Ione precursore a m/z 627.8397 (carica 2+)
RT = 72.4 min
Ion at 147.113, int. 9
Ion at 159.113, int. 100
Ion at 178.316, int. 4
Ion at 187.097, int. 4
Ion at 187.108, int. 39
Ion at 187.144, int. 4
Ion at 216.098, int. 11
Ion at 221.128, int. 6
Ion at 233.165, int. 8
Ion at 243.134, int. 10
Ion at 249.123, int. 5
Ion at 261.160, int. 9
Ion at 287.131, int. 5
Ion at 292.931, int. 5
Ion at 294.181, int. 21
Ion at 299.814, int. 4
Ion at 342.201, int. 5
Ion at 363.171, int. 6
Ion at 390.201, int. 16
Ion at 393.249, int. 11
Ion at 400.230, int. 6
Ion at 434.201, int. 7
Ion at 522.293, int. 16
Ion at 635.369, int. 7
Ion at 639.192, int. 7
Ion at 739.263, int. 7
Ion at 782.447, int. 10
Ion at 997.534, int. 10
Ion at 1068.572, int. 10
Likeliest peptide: SVASQFLEVFK
ID confidence: 99%
Close rivals: none
Mods: none | Monoisotopic mass: 1253.6656 Da | Precursor error: -0.6 ppm | Explained intensity: 81% | Backbone bonds with an ion: 7 of 10 | Protein match: aldehyde dehydrogenase (NAD(+)) (MMYC01_200883, A0A175WGS3) | Order not fixed by the main ion series: S1-V2, S4-Q5, F6-L7
Fragment matches: 147.113 is y1, 159.113 is a2, 187.108 is b2, 216.098 is int. SQ, 233.165 is int. FL-CO, 243.134 is int. LE, 261.160 is int. FL, 294.181 is y2, 342.201 is int. LEV, 390.201 is int. FLE, 393.249 is y3, 434.201 is int. ASQF, 522.293 is y4, 782.447 is y6, 997.534 is y8, 1068.572 is y9

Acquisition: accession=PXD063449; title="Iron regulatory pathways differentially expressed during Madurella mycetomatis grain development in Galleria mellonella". Material from Madurella mycetomatis was analysed. Recorded for this sample: strain: MM55; material: mycelia; treatment: iron limitation; time: 7 days; medium: iron-deplete yeast nitrogen base with glucose and glutamine, pH 6.5; extract: SDS lysate, FASP tryptic digest. The peptides come from proteins digested with trypsin. Acquisition: HCD on Q Exactive.